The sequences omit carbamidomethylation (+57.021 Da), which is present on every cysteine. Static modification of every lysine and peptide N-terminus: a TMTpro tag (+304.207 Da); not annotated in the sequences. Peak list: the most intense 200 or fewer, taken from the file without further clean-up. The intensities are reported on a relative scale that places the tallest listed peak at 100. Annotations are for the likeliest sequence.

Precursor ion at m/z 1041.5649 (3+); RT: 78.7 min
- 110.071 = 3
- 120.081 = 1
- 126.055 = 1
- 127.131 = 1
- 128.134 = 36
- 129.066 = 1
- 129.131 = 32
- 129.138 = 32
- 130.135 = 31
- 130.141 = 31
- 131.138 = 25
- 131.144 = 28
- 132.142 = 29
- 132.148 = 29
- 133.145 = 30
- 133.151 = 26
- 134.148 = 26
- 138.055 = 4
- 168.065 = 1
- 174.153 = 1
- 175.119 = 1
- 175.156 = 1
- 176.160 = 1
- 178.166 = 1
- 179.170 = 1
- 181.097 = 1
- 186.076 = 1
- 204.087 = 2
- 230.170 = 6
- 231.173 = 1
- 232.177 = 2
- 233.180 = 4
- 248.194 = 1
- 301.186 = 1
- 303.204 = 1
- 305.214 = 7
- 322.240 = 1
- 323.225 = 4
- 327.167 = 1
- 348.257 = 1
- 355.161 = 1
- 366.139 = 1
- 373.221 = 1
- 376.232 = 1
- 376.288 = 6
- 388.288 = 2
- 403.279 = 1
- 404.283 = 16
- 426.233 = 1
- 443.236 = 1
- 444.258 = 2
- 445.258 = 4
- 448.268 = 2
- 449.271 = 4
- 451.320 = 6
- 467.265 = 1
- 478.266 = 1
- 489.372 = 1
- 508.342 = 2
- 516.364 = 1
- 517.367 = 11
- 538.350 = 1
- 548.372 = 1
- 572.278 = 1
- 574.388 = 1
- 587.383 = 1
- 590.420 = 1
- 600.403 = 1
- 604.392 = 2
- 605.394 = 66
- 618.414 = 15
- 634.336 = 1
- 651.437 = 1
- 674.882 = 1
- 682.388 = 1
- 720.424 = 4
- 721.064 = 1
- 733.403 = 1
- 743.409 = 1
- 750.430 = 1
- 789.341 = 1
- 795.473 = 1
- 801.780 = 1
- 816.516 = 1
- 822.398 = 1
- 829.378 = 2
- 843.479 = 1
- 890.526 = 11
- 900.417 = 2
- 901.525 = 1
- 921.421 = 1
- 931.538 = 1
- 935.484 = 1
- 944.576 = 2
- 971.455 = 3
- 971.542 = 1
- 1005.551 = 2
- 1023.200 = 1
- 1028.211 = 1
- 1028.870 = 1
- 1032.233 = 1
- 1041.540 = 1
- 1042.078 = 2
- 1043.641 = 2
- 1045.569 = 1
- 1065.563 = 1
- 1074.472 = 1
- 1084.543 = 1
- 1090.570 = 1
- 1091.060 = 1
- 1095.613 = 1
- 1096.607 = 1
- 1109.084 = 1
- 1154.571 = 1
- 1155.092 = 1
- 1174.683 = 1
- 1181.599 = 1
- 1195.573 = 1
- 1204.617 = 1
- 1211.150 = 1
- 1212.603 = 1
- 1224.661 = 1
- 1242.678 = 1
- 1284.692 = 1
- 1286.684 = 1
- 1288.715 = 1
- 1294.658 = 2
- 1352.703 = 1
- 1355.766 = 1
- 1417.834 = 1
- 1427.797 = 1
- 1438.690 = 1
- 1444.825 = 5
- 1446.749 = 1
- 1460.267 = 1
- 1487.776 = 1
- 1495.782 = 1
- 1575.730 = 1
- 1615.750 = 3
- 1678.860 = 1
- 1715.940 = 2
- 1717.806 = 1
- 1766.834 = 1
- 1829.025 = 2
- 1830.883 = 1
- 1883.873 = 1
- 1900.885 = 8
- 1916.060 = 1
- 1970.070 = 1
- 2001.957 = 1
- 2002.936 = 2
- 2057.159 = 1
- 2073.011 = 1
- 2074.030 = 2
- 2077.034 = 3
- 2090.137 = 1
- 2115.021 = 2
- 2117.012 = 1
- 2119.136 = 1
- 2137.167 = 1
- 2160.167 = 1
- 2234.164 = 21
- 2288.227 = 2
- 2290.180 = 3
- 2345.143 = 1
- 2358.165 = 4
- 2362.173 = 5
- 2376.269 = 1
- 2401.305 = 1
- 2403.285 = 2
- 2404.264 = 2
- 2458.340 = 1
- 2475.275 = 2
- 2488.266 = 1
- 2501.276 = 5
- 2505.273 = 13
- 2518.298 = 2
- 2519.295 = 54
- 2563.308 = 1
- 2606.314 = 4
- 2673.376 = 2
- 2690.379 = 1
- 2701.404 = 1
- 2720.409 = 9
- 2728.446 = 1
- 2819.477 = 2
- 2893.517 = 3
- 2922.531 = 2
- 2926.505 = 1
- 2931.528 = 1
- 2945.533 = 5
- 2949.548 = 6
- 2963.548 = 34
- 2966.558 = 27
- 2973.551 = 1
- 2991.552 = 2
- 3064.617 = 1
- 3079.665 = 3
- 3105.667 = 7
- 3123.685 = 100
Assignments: y1 +K 451.320 | y2 +G 508.342 | y3 +P 605.394 | y4 +D 720.424 | y6 +GL 890.526 | y7 +D 1005.551 | y9 +SW(+15.99) 1294.658 | y13 1678.860 | y19(2+) 1204.617 | y20 +P 2505.273 | y21 +T 2606.314 | b1 +V 404.283 | b2 +L 517.367 | b3 +T 618.414 | b5 +PT 816.516 | b6 +Q 944.576 | b7 +V 1043.641 | b8 +M 1174.683 | b9 +N 1288.715 | b10 +R 1444.825 | b13 +PSS 1715.940 | b14 +I 1829.025 | b15 +S 1916.060 | b18 +W(+15.99)DG 2290.180 | b19 +L 2403.285 | b20 +D 2518.298 | y3-H2O 587.383 | y20-NH3 2488.266 | y22-H2O 2701.404 | b3-H2O 600.403 | b10-NH3 1427.797 | b20-NH3 2501.276 | a1 376.288 | a2 489.372 | a3 590.420 | int. PTQ 327.167 | int. PTQV 426.233 | intact tag 305.214 | reporter 127.131 | reporter 128.134 | reporter 129.131 | reporter 129.138 | reporter 130.135 | reporter 130.141 | reporter 131.138 | reporter 131.144 | reporter 132.142 | reporter 132.148 | reporter 133.145 | reporter 133.151 | reporter 134.148
Proposed sequence: VLTPTQVMNRPSSISW(+15.99)DGLDPGK (0.99)
Formula: C125[13C]14H226N32[15N]4O42S; Monoisotopic mass: 3121.6727 Da; Error: +0.0 ppm; Measured neutral mass: 3121.673 Da; Order not shown by the fragments: P11-S13

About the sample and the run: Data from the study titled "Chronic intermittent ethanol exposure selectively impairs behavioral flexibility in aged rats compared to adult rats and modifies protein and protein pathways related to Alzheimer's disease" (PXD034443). Organism: Rattus norvegicus. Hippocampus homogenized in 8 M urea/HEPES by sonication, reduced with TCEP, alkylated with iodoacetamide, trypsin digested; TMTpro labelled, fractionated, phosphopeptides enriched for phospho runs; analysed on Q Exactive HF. The sample: material: hippocampus; time: aged (70 weeks old at start); tmt mix: ethanol gavage and water gavage rats; fraction: 11. Digestion: trypsin. Analysis was carried out on Q Exactive HF.